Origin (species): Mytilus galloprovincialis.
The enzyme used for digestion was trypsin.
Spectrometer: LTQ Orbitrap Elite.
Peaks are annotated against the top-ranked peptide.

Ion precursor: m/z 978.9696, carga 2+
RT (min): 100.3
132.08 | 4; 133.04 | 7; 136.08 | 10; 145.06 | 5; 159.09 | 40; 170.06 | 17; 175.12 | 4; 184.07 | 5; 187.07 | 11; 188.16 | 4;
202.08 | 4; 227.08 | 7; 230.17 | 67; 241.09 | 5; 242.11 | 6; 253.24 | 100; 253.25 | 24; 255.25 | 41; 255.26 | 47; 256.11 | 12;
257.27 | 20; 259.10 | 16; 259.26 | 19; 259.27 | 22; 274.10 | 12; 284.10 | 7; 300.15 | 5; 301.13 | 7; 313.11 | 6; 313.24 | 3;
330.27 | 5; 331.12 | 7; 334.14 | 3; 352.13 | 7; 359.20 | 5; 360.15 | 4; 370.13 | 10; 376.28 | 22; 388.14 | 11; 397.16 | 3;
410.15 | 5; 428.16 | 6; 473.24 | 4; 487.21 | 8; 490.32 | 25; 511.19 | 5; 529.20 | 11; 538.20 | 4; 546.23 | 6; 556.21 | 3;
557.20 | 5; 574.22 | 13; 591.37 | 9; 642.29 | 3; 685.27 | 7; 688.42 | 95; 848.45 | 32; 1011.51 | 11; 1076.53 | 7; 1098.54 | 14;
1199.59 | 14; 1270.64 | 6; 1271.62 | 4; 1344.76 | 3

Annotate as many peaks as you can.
{"376.28": "y1 +K[TMT6plex]", "490.32": "y2 +N", "591.37": "y3 +T", "688.42": "y4 +P", "848.45": "y5 +C[Carbamidomethyl]", "1011.51": "y6 +Y", "1098.54": "y7 +S", "1199.59": "y8 +T", "1270.64": "y9 +A", "301.13": "b3 +WGG", "574.22": "b6 +SGE", "556.21": "b6-H2O", "546.23": "a6", "184.07": "internal-GGS-H2O", "202.08": "internal-GGS", "259.10": "internal-GGSG", "274.10": "internal-SGE", "300.15": "internal-GEI", "331.12": "internal-GSGE", "133.04": "immonium C(cam)", "136.08": "immonium Y", "159.09": "immonium W", "230.17": "tag ion"}

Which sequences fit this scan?
WGGSGEIATSYC[Carbamidomethyl]PTNK[TMT6plex] (0.99)

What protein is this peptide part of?
aldehyde dehydrogenase (NAD(+)) (MGAL_10B063889, A0A8B6H615), residues 87 to 102.